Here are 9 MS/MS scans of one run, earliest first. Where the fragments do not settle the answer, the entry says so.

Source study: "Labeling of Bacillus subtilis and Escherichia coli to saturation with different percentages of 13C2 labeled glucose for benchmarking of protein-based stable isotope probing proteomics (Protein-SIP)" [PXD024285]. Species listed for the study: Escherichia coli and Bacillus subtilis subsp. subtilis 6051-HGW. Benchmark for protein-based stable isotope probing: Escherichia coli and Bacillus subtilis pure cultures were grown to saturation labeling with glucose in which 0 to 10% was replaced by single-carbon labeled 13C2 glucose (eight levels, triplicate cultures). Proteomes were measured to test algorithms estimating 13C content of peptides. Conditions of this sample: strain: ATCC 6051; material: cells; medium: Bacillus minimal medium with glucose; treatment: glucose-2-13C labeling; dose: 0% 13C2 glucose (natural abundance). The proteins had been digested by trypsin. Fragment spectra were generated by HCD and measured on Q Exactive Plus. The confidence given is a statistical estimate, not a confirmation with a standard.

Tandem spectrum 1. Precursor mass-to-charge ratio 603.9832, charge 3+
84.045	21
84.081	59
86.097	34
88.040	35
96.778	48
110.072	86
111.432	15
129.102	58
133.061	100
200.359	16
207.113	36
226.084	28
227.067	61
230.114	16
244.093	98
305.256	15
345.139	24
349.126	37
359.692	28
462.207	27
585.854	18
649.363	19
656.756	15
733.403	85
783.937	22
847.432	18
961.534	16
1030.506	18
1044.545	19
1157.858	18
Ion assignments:
ion	m/z
y11^2	649.363
y13^2 +PA	733.403
y14^2 +T	783.937
b2 +DQ	244.093
b3 +T	345.139
y1-H2O	129.102
b2-H2O	226.084
b2-NH3	227.067
a1	88.040
internal QT	230.114
imm. E-H2O	84.045
imm. K-NH3	84.081
imm. L/I	86.097
imm. H	110.072
Top hit: DQTPAHLSLSQELKDK
Conf.: 60%
Runners-up: something unlisted, probability 40%
Neutral mass: 1808.928 Da

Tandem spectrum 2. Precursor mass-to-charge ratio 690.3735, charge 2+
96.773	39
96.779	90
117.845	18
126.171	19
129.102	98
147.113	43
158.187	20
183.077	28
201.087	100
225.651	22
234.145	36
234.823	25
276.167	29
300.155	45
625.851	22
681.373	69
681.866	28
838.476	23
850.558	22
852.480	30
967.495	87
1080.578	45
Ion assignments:
ion	m/z
y1 +K	147.113
y2 +S	234.145
y7	852.480
y11^2	625.851
b2 +EA	201.087
b3 +V	300.155
y1-H2O	129.102
b2-H2O	183.077
parent-H2O^2	681.373
parent-NH3^2	681.866
Top hit: EAVIDKETFLSK
Conf.: 99%
Calculated monoisotopic mass: 1378.7344 Da
Error: -1.4 ppm
Explained intensity: 53%
From protein: Dihydroorotase (pyrC, P25995)
Neutral mass: 1378.732 Da

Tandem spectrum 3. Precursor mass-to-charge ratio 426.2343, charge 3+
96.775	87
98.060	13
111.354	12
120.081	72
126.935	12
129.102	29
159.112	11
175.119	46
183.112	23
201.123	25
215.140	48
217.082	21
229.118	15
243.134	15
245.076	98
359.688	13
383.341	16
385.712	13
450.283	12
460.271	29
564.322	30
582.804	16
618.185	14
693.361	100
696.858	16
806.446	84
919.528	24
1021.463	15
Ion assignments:
ion	m/z
y1 +R	175.119
y3 +FK	450.283
y4 +N	564.322
y5 +E	693.361
y6 +L	806.446
y7 +L	919.528
y7^2	460.271
b2 +LD	229.118
a2	201.123
internal EL-CO	215.140
internal DE-CO	217.082
internal EL	243.134
internal DE	245.076
imm. F	120.081
Top hit: LDELLENFKR
Conf.: 99%
Calculated monoisotopic mass: 1275.6823 Da
Error: -1.0 ppm
Explained intensity: 68%
From protein: Acireductone dioxygenase (mtnD, O31669)
Neutral mass: 1275.681 Da

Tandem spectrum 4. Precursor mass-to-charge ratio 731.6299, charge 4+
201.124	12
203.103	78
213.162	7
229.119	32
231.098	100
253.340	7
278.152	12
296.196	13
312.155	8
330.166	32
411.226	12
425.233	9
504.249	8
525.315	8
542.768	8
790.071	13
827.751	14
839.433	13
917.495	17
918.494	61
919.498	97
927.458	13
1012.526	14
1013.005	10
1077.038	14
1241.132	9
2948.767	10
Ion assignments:
ion	m/z
y2 +MK	278.152
y7	839.433
y16^2	927.458
y18^2 +GL	1012.526
y19^2 +E	1077.038
y22^2 +NTL	1241.132
y22^3	827.751
b2 +TE	231.098
b3 +V	330.166
b3-H2O	312.155
b4-H2O	425.233
a2	203.103
internal LS	201.124
internal VL	213.162
internal EV	229.119
Top hit: TEVLNTLEGLSKEEQDKGLGYIDIMK
Conf.: 90%
Calculated monoisotopic mass: 2922.4896 Da
Error: +0.3 ppm
Explained intensity: 58%
From protein: High-affinity zinc uptake system protein ZnuA (znuA, O34966)
Neutral mass: 2922.490 Da

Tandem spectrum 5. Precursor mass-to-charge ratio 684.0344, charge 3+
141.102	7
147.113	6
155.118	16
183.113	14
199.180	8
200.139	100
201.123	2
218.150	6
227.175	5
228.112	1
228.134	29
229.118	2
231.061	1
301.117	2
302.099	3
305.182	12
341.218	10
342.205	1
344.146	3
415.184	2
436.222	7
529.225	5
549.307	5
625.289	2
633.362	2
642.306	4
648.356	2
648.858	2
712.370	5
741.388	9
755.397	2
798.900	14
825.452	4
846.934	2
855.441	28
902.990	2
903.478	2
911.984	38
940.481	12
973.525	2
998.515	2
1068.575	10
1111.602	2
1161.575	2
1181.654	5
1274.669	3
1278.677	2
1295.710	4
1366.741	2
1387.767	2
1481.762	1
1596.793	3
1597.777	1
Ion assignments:
ion	m/z
y1 +K	147.113
y2 +A	218.150
y3 +S	305.182
y4 +M	436.222
y5 +L	549.307
y6 +Y	712.370
y7 +L	825.452
y8 +D	940.481
y9 +K	1068.575
y10 +L	1181.654
y11 +N	1295.710
y11^2	648.356
y12 +A	1366.741
y13 +D	1481.762
y13^2	741.388
y14 +D	1596.793
y14^2	798.900
y15^2 +L	855.441
y16^2 +I	911.984
b2 +NI	228.134
b3 +I	341.218
b7	755.397
y2-NH3	201.123
y11-NH3	1278.677
y15-NH3^2	846.934
y16-NH3^2	903.478
a2	200.139
internal II-CO	199.180
internal II	227.175
internal LD	229.118
internal DD	231.061
internal DAN	301.117
internal DDA	302.099
internal ILD	342.205
internal LDD	344.146
internal LDDA	415.184
y11^2 13C	648.858
Top hit: NIILDDANLKDLYLMSAK
Conf.: 99%
Calculated monoisotopic mass: 2049.0816 Da
Error: -0.1 ppm
Explained intensity: 84%
From protein: Major biofilm matrix component (tasA, P54507)
Neutral mass: 2049.081 Da

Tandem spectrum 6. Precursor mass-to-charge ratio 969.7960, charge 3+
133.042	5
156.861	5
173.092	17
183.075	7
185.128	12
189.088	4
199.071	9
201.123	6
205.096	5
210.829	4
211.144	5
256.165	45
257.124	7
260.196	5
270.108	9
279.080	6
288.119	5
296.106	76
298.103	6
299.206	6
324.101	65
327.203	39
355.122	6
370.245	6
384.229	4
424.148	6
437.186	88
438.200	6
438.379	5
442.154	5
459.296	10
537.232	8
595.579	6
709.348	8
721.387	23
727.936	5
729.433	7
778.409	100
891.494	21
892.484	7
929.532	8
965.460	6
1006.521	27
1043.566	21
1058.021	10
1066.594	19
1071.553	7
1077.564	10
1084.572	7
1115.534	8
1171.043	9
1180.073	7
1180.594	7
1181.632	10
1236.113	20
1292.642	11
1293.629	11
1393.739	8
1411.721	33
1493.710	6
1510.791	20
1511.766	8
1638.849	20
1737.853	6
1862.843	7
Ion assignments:
ion	m/z
y6	729.433
y8 +SL	929.532
y9 +H	1066.594
y10 +D	1181.632
y12 +TE	1411.721
y13 +V	1510.791
y14 +Q	1638.849
y18^2	1058.021
y19^2 +D	1115.534
y21^2 +LQ	1236.113
y22^2 +L	1292.642
b2 +C(cam)Y	324.101
b3 +L	437.186
y3-NH3	370.245
y11-NH3	1293.629
y20-NH3^2	1171.043
a1	133.042
a2	296.106
internal VT	201.123
internal VQV	327.203
Top hit: C(cam)YLLQDDDFVQVTEDHSLVNELVR
Conf.: 90%
Calculated monoisotopic mass: 2906.3756 Da
Error: -3.3 ppm
Explained intensity: 48%
From protein: Protein phosphatase PrpC (prpC, O34779)
Neutral mass: 2906.366 Da

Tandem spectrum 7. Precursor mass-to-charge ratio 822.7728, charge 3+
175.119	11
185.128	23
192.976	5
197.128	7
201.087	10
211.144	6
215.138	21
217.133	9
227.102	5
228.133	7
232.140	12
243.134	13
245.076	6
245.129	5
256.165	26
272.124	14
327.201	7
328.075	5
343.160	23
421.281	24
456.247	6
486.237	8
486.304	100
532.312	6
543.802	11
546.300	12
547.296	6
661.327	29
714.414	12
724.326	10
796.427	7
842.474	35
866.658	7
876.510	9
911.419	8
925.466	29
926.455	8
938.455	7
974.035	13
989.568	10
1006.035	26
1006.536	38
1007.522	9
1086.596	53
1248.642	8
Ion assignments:
ion	m/z
y1 +R	175.119
y4 +PIT	486.304
y6 +LD	714.414
y8 +GA	842.474
y10 +PF	1086.596
y10^2	543.802
y18^2	1006.035
b2 +AL	185.128
b3 +A	256.165
b4 +A	327.201
b5 +E	456.247
b9	876.510
y18-CH4SO^2	974.035
internal IT-H2O	197.128
internal AE	201.087
internal PL	211.144
internal IT	215.138
internal PF-CO	217.133
internal EP	227.102
internal DE	245.076
internal PF	245.129
internal AAE	272.124
internal PPLI	421.281
y18^2 13C	1006.536
Top hit: ALAAEPPLILM(ox)DEPFGALDPITR
Conf.: 90%
Calculated monoisotopic mass: 2465.2876 Da
Error: +3.6 ppm
Explained intensity: 68%
Neutral mass: 2465.297 Da

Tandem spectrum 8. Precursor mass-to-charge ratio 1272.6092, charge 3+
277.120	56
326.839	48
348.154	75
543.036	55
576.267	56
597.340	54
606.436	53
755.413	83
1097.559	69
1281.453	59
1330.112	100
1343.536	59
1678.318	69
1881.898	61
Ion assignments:
ion	m/z
y7	755.413
y10 +DQV	1097.559
y16	1881.898
y22^2	1330.112
y28^2	1678.318
b2 +EF	277.120
b3 +A	348.154
b5 +ID	576.267
Top hit: EFAIDLLNQLYENELEYTEDLYDQVGLSHDVK
Conf.: 90%
Calculated monoisotopic mass: 3814.8101 Da
Error: -1.1 ppm
Explained intensity: 63%
From protein: Ribonucleoside-diphosphate reductase subunit beta (nrdF, P50621)
Neutral mass: 3814.806 Da

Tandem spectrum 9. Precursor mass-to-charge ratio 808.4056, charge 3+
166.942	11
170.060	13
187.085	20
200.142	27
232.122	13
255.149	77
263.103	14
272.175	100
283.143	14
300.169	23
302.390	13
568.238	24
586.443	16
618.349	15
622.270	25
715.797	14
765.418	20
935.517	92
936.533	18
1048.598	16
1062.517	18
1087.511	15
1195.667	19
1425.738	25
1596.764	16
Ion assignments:
ion	m/z
y5	618.349
y6 +F	765.418
y8 +GL	935.517
y9 +L	1048.598
y10 +F	1195.667
y18^2	1062.517
b2 +WL	300.169
a2	272.175
internal DF	263.103
Top hit: WLDFYAAMTEFLGLFVDEKK
Conf.: 90%
Calculated monoisotopic mass: 2422.1919 Da
Error: +1.3 ppm
Explained intensity: 48%
From protein: Uncharacterized protein YvyC (yvyC, P39737)
Neutral mass: 2422.195 Da